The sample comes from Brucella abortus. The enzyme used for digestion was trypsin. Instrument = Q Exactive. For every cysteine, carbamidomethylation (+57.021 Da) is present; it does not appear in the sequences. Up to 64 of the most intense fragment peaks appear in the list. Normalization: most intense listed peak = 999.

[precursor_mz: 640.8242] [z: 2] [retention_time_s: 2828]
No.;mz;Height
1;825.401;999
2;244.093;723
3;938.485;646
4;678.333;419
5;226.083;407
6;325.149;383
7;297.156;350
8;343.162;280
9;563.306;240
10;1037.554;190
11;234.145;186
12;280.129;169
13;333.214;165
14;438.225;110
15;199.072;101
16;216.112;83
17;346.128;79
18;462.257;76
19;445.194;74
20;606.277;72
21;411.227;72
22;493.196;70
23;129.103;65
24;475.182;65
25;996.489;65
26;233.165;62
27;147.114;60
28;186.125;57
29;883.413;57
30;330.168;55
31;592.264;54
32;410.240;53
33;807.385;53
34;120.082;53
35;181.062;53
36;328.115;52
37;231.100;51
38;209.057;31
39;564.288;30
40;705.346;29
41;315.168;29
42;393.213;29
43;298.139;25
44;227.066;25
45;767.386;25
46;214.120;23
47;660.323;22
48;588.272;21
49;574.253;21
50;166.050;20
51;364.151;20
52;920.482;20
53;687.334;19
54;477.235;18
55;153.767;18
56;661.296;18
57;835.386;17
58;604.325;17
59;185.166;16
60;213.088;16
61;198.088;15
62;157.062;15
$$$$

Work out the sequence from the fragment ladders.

Precursor neutral mass is 1279.634 Da (m/z 640.8242, charge state 2+).

Take water plus a proton (19.018) as the start and read the y series from the C-terminus:
y1 147.114: +128.096 = K
y2 234.145: +87.031 = S
y3 333.214: +99.069 = V
y4 462.257: +129.043 = E
y5 563.306: +101.049 = T
y6 678.333: +115.027 = D
y7 825.401: +147.068 = F
y8 938.485: +113.084 = L/I
y9 1037.554: +99.069 = V
Remainder from the last y ion to MH+: 243.09 = a gap, perhaps D + Q, or E + N, or G + W

For the b series, read from the N-terminus and start from a proton (1.007):
b2 244.093: +243.086 = a gap, perhaps D + Q, or E + N, or G + W
b3 343.162: +99.069 = V

Sequence with mass gaps: <243.086>VLFDTEVSK. I and L are not distinguished.

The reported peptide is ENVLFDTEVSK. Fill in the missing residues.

243.086 = EN (calculated 243.086)
Its calculated mass is 1279.630 Da, and the precursor gives 1279.634.

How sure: 0.99
Interpreted peaks: 120.082 imm(F), 129.103 y(1)-H2O, 147.114 y(1), 186.125 int. NV-CO, 213.088 int. TE-H2O, 214.120 int. NV, 226.083 b(2)-H2O, 227.066 b(2)-NH3, 231.100 int. TE, 234.145 y(2), 244.093 b(2), 315.168 a(3), 325.149 b(3)-H2O, 328.115 int. DTE-H2O, 330.168 int. TEV, 333.214 y(3), 343.162 b(3), 346.128 int. DTE, 364.151 int. FDT, 445.194 int. DTEV, 462.257 y(4), 477.235 int. LFDT, 493.196 int. FDTE, 563.306 y(5), 660.323 y(6)-H2O, 678.333 y(6), 807.385 y(7)-H2O, 825.401 y(7), 920.482 y(8)-H2O, 938.485 y(8), 1037.554 y(9)